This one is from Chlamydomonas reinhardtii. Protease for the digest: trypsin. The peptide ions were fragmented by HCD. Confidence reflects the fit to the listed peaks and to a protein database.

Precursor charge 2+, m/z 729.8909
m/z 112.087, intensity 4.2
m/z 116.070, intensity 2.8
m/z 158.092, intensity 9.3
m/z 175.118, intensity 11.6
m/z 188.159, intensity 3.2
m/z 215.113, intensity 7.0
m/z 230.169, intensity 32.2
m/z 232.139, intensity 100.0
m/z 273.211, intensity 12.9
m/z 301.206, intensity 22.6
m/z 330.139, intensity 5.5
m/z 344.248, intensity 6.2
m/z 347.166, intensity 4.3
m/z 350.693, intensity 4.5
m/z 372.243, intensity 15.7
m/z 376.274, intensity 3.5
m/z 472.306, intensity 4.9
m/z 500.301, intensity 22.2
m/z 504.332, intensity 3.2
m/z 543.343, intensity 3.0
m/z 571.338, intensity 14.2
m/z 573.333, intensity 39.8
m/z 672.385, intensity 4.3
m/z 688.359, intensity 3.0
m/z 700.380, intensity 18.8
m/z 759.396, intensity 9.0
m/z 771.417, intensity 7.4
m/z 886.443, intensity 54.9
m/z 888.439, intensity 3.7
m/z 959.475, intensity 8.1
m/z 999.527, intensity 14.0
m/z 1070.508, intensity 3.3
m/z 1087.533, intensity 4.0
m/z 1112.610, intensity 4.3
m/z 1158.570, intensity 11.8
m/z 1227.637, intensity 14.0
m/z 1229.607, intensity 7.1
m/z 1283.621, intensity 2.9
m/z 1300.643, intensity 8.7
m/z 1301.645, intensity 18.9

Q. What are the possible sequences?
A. (+229.16)-AAQAEADLIN(+0.98)GR
Est. probability: 0.99

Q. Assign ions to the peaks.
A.
mz,ion
112.087,R-NH3 immonium
158.092,y(1)-NH3
175.118,y(1)
215.113,y(2)-NH3
230.169,cleaved tag
232.139,y(2)
273.211,a(1)
301.206,b(1)
330.139,y(3)-NH3
344.248,a(2)
347.166,y(3)
372.243,b(2)
472.306,a(3)
500.301,b(3)
543.343,a(4)
571.338,b(4)
573.333,y(5)
672.385,a(5)
688.359,y(6)
700.380,b(5)
759.396,y(7)
771.417,b(6)
886.443,b(7)
888.439,y(8)
959.475,y(9)
999.527,b(8)
1070.508,y(10)-NH3
1087.533,y(10)
1112.610,b(9)
1158.570,y(11)
1227.637,b(10)

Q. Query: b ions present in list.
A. b1, b2, b3, b4, b5, b6, b7, b8, b9 and b10.

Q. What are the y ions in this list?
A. y1, y2, y3, y5, y6, y7, y8, y9, y10 and y11.

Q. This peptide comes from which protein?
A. Dynein axonemal heavy chain 7 (CHLRE_02g141606v5, A0A2K3E486), residues 841 to 852 (not unique: other genes encoding it, 1).

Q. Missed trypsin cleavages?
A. No, none.